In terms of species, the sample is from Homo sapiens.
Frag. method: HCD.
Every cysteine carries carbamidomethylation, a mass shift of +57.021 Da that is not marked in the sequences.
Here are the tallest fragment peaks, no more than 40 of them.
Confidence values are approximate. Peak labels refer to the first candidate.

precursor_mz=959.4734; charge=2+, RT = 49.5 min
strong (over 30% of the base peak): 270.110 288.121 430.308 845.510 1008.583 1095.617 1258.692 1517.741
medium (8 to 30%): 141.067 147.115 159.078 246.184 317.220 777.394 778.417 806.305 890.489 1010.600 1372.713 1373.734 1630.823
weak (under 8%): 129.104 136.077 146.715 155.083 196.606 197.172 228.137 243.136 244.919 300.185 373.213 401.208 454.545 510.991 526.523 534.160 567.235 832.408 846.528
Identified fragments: 147.115 is y1 +K, 246.184 is y2 +V, 317.220 is y3 +A, 430.308 is y4 +L, 845.510 is y8, 1008.583 is y9 +Y, 1095.617 is y10 +S, 1258.692 is y11 +Y, 1372.713 is y12 +N, 129.104 is y1-H2O, 806.305 is b6-NH3, 243.136 is int. EI, 136.077 is imm(Y)
Shortlist:
#1 [+42.0106]-TEICNYSYSNTILAVK	99%
Modifications: acetylation on the N-terminus | Elemental formula: C84H132N20O29S | Matched intensity: 51% | Protein: WD repeat domain phosphoinositide-interacting protein 2 (WIPI2, Q9Y4P8) | Taxon: Homo sapiens | Measured neutral mass: 1916.932 Da | Order not fixed by the main ion series: T1-C4, S9-I12